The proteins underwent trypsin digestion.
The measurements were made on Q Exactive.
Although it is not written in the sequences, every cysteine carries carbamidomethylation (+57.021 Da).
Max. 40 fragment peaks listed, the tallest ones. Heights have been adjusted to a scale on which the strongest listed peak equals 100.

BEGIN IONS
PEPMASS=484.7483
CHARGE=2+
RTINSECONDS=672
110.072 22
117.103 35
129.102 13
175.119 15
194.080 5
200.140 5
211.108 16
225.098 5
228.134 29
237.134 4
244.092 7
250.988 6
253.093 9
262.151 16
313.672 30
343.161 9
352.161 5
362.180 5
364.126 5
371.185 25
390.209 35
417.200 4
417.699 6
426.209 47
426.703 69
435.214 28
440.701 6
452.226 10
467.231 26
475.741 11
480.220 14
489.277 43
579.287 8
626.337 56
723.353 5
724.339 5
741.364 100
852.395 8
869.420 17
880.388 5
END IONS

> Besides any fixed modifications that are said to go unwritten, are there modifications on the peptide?
The answer is no.

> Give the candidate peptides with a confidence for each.
1. VQDHVQSR [confident]

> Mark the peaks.
175.119 y1; 262.151 y2; 390.209 y3; 489.277 y4; 626.337 y5; 313.672 y5(2+); 741.364 y6; 371.185 y6(2+); 869.420 y7; 435.214 y7(2+); 228.134 b2; 343.161 b3; 480.220 b4; 579.287 b5; 723.353 y6-H2O; 724.339 y6-NH3; 362.180 y6-H2O(2+); 852.395 y7-NH3; 426.209 y7-H2O(2+); 426.703 y7-NH3(2+); 211.108 b2-NH3; 200.140 a2; 452.226 a4; 475.741 precursor-H2O(2+); 225.098 int. DH-CO; 237.134 int. HV; 244.092 int. QD; 253.093 int. DH; 352.161 int. DHV; 110.072 H immonium

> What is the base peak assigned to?
The ion y6 gives the peak at m/z 741.364; it corresponds to the last 6 residues (DHVQSR), charge 1+.

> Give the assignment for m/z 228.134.
m/z 228.134 is b2: the first 2 residues (VQ), charge 1+.

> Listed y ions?
y1, y2, y3, y4, y5, y6 and y7.